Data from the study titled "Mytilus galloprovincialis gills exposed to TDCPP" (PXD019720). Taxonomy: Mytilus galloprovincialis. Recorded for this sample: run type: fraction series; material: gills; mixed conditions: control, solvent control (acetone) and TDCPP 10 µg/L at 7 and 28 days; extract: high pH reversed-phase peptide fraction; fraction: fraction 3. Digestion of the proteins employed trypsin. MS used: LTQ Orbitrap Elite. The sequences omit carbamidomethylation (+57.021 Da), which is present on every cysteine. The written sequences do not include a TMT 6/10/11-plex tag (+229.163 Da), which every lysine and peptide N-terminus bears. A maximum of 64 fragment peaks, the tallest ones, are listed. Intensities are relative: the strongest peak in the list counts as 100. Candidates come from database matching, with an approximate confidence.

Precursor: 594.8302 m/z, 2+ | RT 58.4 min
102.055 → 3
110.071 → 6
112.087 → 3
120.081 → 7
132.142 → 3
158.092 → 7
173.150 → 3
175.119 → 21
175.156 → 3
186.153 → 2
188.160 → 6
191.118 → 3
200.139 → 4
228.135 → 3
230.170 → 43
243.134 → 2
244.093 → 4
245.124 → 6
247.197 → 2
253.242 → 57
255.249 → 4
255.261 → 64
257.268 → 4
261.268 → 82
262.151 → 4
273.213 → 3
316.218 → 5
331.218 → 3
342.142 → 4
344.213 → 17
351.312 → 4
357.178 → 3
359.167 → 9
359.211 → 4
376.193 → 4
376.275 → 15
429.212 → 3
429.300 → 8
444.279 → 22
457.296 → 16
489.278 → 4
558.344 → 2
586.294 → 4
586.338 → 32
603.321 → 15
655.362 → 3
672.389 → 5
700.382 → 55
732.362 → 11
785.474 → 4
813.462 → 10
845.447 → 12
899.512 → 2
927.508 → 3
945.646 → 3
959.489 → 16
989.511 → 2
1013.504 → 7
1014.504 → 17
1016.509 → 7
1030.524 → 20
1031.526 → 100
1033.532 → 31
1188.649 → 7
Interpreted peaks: {"y1 +R": 175.119, "y2 +S": 262.151, "y3 +N": 376.193, "y4 +I": 489.278, "y5 +N": 603.321, "y6 +E": 732.362, "y7 +I": 845.447, "b1 +N": 344.213, "b2 +I": 457.296, "b3 +E": 586.338, "b4 +N": 700.382, "b5 +I": 813.462, "b6 +N": 927.508, "y1-NH3": 158.092, "y2-NH3": 245.124, "y3-NH3": 359.167, "y5-NH3": 586.294, "a1": 316.218, "a2": 429.300, "a3": 558.344, "a4": 672.389, "a5": 785.474, "a6": 899.512, "p": 1188.649, "int IEN": 357.178, "immonium E": 102.055, "immonium R-NH3": 112.087, "tag ion": 230.170}
Sequence: NIENINSR
P(correct): 0.99
PTMs: only the fixed ones; Chemical formula: C46[13C]4H86N15[15N]O17; Theoretical neutral mass: 1187.6461 Da; Error: -0.2 ppm; Explained intensity: 38%; From protein: Large ribosomal subunit protein eL30 (MGAL_10B079550, A0A8B6BUM1); Protein positions: 10-17; Measured neutral mass: 1187.646 Da; Stretches of unproven order: none